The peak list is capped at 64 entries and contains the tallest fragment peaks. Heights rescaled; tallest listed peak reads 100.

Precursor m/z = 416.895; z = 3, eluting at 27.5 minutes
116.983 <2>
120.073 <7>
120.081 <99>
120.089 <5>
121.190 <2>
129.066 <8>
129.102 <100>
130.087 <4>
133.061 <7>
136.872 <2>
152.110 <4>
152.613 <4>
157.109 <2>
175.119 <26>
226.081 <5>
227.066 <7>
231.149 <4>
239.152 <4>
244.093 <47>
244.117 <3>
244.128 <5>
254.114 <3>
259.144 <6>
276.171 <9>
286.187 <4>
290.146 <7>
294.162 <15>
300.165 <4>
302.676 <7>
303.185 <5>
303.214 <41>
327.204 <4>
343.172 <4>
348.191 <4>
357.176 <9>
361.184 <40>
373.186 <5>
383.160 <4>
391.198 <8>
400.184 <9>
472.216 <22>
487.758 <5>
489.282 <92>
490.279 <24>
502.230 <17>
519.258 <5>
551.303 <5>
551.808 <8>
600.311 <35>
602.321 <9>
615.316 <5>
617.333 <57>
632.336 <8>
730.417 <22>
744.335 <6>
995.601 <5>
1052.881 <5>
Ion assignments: 303.21 [y2 +RK] | 152.11 [y2++] | 489.28 [y4 +AD] | 617.33 [y5 +Q] | 730.42 [y6 +L] | 551.30 [y9++ +KDQ] | 276.17 [b2 +FK] | 391.20 [b3 +D] | 519.26 [b4 +Q] | 632.34 [b5 +L] | 129.10 [y1-H2O] | 130.09 [y1-NH3] | 286.19 [y2-NH3] | 600.31 [y5-NH3] | 300.17 [y5-H2O++] | 259.14 [b2-NH3] | 373.19 [b3-H2O] | 502.23 [b4-NH3] | 615.32 [b5-NH3] | 244.09 [internal DQ] | 244.13 [internal KD] | 343.17 [internal ADR] | 357.18 [internal DQL] | 120.08 [imm. F]
Ranked matches:
- FKDQLQADRK [high]
Modified residues: none
Chemical formula: C54H89N17O17
Calculated monoisotopic mass: 1247.6622 Da
Bonds covered: 7 of 9
Protein: E3 ubiquitin-protein ligase TRIM31 (TRIM31, Q9BZY9)
Observed mass: 1247.663 Da
Stretches of unproven order: A7-D8, R9-K10

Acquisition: Sample organism: Homo sapiens. Digestion of the proteins employed trypsin. Fragmentation by HCD.